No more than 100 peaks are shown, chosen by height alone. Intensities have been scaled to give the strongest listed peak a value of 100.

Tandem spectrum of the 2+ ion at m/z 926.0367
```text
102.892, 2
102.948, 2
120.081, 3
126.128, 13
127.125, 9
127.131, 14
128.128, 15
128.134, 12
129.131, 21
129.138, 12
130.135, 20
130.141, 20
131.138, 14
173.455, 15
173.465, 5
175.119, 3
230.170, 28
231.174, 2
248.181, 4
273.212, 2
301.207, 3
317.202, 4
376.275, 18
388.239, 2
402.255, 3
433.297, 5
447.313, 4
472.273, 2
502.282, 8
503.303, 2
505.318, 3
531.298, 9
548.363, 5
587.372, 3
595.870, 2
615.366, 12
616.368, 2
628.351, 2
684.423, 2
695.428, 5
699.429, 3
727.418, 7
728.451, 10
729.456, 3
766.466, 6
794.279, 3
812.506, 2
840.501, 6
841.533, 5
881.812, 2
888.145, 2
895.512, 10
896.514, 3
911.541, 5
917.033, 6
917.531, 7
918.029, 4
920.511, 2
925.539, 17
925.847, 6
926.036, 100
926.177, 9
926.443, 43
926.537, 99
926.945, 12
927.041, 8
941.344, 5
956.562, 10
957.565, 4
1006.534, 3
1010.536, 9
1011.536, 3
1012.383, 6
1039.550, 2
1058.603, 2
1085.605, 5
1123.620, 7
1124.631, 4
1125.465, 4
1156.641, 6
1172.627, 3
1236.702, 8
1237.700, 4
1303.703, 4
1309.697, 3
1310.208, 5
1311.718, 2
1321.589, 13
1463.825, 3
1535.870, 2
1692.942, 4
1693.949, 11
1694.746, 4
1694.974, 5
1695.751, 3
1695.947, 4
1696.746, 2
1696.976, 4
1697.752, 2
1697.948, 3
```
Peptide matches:
1. [+229.1629]-SANILLDEAFTAK[+229.1629] 99%
Mods: a TMT 6/10/11-plex tag on the N-terminus and a TMT 6/10/11-plex tag on K13
Chemical formula: C78[13C]8H141N17[15N]2O25
Intensity explained: 67%
Cleavages seen: 12 of 12
Taxon: Homo sapiens
Neutral mass: 1850.059 Da
Ion assignments: 120.081 -> imm F, 126.128 -> reporter ion, 127.125 -> reporter ion, 127.131 -> reporter ion, 128.128 -> reporter ion, 128.134 -> reporter ion, 129.131 -> reporter ion, 129.138 -> reporter ion, 130.135 -> reporter ion, 130.141 -> reporter ion, 131.138 -> reporter ion, 230.170 -> intact tag, 231.174 -> intact tag M+1, 317.202 -> b1, 376.275 -> y1, 388.239 -> b2, 447.313 -> y2, 502.282 -> b3, 548.363 -> y3, 587.372 -> a4, 615.366 -> b4, 616.368 -> b4 M+1, 695.428 -> y4, 728.451 -> b5, 729.456 -> b5 M+1, 766.466 -> y5, 841.533 -> b6, 895.512 -> y6, 896.514 -> y6 M+1, 917.033 -> parent-H2O 2+, 917.531 -> parent-H2O 2+ M+1, 918.029 -> parent-H2O 2+ M+2, 926.036 -> parent 2+, 926.537 -> parent 2+ M+1, 927.041 -> parent 2+ M+2, 956.562 -> b7, 957.565 -> b7 M+1, 1010.536 -> y7, 1011.536 -> y7 M+1, 1085.605 -> b8, 1123.620 -> y8, 1124.631 -> y8 M+1, 1156.641 -> b9, 1236.702 -> y9, 1237.700 -> y9 M+1, 1303.703 -> b10, 1463.825 -> y11

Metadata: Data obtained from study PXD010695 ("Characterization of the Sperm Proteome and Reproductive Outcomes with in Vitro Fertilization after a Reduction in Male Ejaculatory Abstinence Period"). Sample origin: Homo sapiens. Recorded for this sample: material: sperm from semen; clinical group: normal. Cleaved with trypsin. The instrument in this experiment was Orbitrap Fusion; ions were fragmented by HCD.